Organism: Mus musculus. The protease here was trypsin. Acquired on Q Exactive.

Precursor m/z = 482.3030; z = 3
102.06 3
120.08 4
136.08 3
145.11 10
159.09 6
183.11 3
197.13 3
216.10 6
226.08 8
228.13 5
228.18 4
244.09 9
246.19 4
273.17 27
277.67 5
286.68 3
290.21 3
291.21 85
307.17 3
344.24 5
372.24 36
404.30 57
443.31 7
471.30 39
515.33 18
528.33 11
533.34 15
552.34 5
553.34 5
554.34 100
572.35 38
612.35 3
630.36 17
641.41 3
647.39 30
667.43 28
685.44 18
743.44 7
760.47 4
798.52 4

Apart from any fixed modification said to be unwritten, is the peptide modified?
Reportable modification: yes; an iTRAQ 4-plex tag on the N-terminus and an iTRAQ 4-plex tag on K10.

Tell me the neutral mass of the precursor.
1443.887 Da, found by subtracting 1.00728 from the m/z and multiplying the difference by 3.

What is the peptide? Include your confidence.
[iTRAQ4plex]-QVVTLLNELK[iTRAQ4plex]
Conf.: 0.99
Other contenders: n/a

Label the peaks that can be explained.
[(102.06, "Imm-E"), (145.11, "intact tag"), (216.10, "internal NE-CO"), (226.08, "internal NE-H2O"), (228.13, "internal LN"), (244.09, "internal NE"), (273.17, "b1"), (291.21, "y1"), (344.24, "a2"), (372.24, "b2"), (404.30, "y2"), (443.31, "a3"), (471.30, "b3"), (515.33, "y3-H2O"), (533.34, "y3"), (554.34, "b4-H2O"), (572.35, "b4"), (630.36, "y4-NH3"), (647.39, "y4"), (667.43, "b5-H2O"), (685.44, "b5"), (743.44, "y5-NH3"), (760.47, "y5"), (798.52, "b6")]

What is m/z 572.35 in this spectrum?
m/z 572.35 = b4; the first 4 residues (QVVT), charge 1+.

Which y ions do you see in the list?
y1, y2, y3, y4 and y5.